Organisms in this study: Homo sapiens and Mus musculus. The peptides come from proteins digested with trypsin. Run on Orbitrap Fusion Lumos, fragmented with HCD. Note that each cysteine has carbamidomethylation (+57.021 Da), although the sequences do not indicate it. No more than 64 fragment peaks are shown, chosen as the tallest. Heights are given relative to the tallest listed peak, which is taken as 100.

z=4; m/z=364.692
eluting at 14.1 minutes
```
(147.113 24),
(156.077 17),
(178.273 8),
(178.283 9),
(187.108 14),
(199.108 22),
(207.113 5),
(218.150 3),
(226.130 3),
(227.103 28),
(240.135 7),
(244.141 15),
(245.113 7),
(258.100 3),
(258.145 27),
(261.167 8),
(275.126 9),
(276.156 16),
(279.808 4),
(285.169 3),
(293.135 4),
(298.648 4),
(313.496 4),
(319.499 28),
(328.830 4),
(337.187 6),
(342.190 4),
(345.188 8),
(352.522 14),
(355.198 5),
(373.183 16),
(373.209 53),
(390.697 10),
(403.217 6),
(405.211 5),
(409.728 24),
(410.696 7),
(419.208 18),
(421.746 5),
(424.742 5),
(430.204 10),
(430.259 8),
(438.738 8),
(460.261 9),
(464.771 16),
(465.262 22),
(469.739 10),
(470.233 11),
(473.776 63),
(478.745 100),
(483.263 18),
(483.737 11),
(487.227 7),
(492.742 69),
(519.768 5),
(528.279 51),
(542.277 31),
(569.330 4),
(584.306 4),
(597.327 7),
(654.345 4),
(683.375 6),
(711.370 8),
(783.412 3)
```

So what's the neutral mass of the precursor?
1454.739 Da; that is (m/z − 1.00728) times 4.

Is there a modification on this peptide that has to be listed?
No reportable modification.

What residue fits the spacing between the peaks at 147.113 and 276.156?
Peak-to-peak difference 129.043; matches glutamate (E), residue mass 129.043.

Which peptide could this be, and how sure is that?
RSEGGHRGFVPEK - 0.99

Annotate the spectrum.
147.11 [y(1)] | 276.16 [y(2)] | 373.21 [y(3)] | 187.11 [y(3)^2] | 244.14 [b(2)] | 373.18 [b(3)] | 430.20 [b(4)] | 487.23 [b(5)] | 390.70 [b(7)^2] | 419.21 [b(8)^2] | 279.81 [b(8)^3] | 492.74 [b(9)^2] | 328.83 [b(9)^3] | 542.28 [b(10)^2] | 258.15 [y(2)-18] | 355.20 [y(3)-18] | 226.13 [b(2)-18] | 410.70 [b(8)-17^2] | 483.74 [b(9)-18^2] | 345.19 [a(3)]

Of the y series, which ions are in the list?
y1, y2 and y3.